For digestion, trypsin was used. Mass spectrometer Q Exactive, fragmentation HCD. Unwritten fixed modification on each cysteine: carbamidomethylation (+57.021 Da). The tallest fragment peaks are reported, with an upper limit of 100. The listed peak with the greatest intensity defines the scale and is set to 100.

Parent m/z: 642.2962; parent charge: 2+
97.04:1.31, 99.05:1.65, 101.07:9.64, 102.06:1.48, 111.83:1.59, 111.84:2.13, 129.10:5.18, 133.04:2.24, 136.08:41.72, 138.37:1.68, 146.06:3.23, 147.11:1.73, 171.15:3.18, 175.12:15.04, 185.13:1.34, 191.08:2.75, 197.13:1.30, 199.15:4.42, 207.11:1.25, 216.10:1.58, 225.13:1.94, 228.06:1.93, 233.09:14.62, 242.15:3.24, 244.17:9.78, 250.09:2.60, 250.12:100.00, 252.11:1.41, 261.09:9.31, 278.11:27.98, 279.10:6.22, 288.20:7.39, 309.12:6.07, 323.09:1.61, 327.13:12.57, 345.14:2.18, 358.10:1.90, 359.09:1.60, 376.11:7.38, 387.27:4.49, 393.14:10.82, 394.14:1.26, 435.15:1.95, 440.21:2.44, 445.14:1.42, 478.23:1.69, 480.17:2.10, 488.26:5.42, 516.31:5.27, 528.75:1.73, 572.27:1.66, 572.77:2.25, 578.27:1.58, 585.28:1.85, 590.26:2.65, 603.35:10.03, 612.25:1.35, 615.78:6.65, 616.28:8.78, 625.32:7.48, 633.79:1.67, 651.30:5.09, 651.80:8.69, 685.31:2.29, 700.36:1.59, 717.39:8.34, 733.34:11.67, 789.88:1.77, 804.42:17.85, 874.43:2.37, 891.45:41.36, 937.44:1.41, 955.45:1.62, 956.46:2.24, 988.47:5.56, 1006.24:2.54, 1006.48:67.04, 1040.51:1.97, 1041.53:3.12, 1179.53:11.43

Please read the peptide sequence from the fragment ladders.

The neutral mass of the precursor (m/z 642.2962, 2+) is 1282.578 Da.

The y ions, taken from the C-terminus, build up from water plus a proton (19.018):
y1 175.12: +156.10 = R
y2 288.20: +113.08 = L/I
y3 387.27: +99.07 = V
y4 516.31: +129.04 = E
y5 603.35: +87.04 = S
y6 717.39: +114.04 = N
y7 804.42: +87.03 = S
y8 891.45: +87.03 = S
y9 1006.48: +115.03 = D
Mass difference, last y ion to MH+: 277.11 = a gap consistent with N + Y

From a start of one proton (1.007), the b ions read from the N-terminal end:
b2 278.11: +277.10 = a gap consistent with N + Y
b3 393.14: +115.03 = D
b4 480.17: +87.03 = S

That gives {277.10}DSSNSEVLR; these steps do not settle the rest. Each L may be isoleucine.

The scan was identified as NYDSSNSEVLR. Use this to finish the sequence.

Gap 277.10 -> NY (277.106)
Whole peptide: calculated 1282.579 Da, measured 1282.578.

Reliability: very strong
Annotated peaks: E immonium (102.06) | Y immonium (136.08) | y1 (175.12) | a2 (250.12) | b2-NH3 (261.09) | b2 (278.11) | internal YD (279.10) | y2 (288.20) | b3-NH3 (376.11) | y3 (387.27) | b3 (393.14) | b4 (480.17) | y4 (516.31) | y10^2 (585.28) | y5 (603.35) | prec-NH3^2 (633.79) | y6-NH3 (700.36) | y6 (717.39) | y7 (804.42) | y8-NH3 (874.43) | y8 (891.45) | y9-H2O (988.47) | y9 (1006.48)